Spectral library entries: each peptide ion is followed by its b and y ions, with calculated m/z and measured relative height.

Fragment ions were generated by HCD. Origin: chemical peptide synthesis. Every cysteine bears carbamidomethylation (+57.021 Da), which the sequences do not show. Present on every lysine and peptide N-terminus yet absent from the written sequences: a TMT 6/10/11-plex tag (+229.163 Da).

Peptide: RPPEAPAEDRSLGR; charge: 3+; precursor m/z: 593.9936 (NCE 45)
[175.119,100.0%] (y1)
[193.639,4.0%] (b1(2+))
[232.140,13.0%] (y2)
[294.682,66.0%] (y5(2+))
[345.224,9.0%] (y3)
[352.196,60.0%] (y6(2+))
[355.213,44.0%] (b4(2+))
[386.271,71.0%] (b1)
[390.732,14.0%] (b5(2+))
[416.717,3.0%] (y7(2+))
[432.257,75.0%] (y4)
[439.258,13.0%] (b6(2+))
[474.777,10.0%] (b7(2+))
[500.762,22.0%] (y9(2+))
[536.281,47.0%] (y10(2+))
[539.298,15.0%] (b8(2+))
[596.812,31.0%] (b9(2+))
[600.802,5.0%] (y11(2+))
[649.328,48.0%] (y12(2+))
[697.855,35.0%] (y13(2+))
[709.419,24.0%] (b4)
[780.457,9.0%] (b5)
[803.431,10.0%] (b13(2+))
[903.464,3.0%] (y8)
[948.546,3.0%] (b7)
[1000.517,9.0%] (y9)
[1077.589,7.0%] (b8)
[1192.616,15.0%] (b9)

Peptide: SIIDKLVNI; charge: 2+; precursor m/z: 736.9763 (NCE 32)
[246.145,4.0%] (y2)
[317.202,14.0%] (b1)
[430.286,15.0%] (b2)
[508.331,16.0%] (b5(2+))
[543.370,10.0%] (b3)
[564.873,49.0%] (b6(2+))
[614.407,100.0%] (b7(2+))
[658.397,39.0%] (b4)
[671.429,59.0%] (b8(2+))
[815.555,26.0%] (y5)
[930.582,8.0%] (y6)
[1015.655,1.0%] (b5)
[1043.666,9.0%] (y7)
[1128.739,2.0%] (b6)
[1156.750,5.0%] (y8)
[1227.808,2.0%] (b7)

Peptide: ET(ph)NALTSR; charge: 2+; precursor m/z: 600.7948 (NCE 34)
[175.119,100.0%] (y1)
[262.151,18.0%] (y2)
[359.213,23.0%] (b1)
[363.199,21.0%] (y3)
[476.283,24.0%] (y4)
[540.227,21.0%] (b2)
[547.320,20.0%] (y5)
[654.270,10.0%] (b3)
[661.363,80.0%] (y6)
[725.307,13.0%] (b4)
[838.391,18.0%] (b5)

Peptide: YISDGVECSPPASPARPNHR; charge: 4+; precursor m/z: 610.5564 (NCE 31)
[175.119,7.0%] (y1)
[368.200,3.0%] (y10(3+))
[393.234,3.0%] (b1)
[400.551,20.0%] (y11(3+))
[424.236,2.0%] (y7(2+))
[429.562,1.0%] (y12(3+))
[467.752,3.0%] (y8(2+))
[503.270,4.0%] (y9(2+))
[506.318,7.0%] (b2)
[523.274,2.0%] (y4)
[551.797,38.0%] (y10(2+))
[593.350,3.0%] (b3)
[600.323,100.0%] (y11(2+))
[643.839,49.0%] (y12(2+))
[708.377,12.0%] (b4)
[723.855,54.0%] (y13(2+))
[765.398,67.0%] (b5)
[788.376,36.0%] (y14(2+))
[847.465,2.0%] (y7)
[864.466,34.0%] (b6)
[993.509,17.0%] (b7)
[1153.540,3.0%] (b8)
[1240.572,4.0%] (b9)